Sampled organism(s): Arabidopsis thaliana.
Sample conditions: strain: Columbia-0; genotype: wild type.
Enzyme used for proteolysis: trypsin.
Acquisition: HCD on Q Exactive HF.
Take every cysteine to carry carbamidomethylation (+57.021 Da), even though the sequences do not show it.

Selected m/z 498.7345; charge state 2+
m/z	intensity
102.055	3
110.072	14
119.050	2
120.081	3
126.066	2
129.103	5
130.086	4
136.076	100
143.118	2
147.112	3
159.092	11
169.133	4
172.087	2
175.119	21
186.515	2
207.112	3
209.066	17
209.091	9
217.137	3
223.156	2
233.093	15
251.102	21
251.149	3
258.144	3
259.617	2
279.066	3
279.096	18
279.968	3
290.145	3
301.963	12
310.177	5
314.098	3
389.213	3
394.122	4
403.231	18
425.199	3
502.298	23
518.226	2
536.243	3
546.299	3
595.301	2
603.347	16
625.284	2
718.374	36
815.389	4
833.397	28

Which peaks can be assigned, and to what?
175.119: y(1); 290.145: y(2); 403.231: y(3); 502.298: y(4); 603.347: y(5); 718.374: y(6); 833.397: y(7); 279.096: b(2); 394.122: b(3); 815.389: y(7)-18; 251.102: a(2); 136.076: immonium Y

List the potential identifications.
YDDTVLDR 99%

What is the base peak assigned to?
It is immonium Y at m/z 136.076: the immonium ion of tyrosine.

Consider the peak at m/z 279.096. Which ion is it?
What appears at m/z 279.096 is b(2), namely the first 2 residues (YD), charge 1+.

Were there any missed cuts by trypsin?
The peptide contains none.

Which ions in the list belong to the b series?
b2 and b3.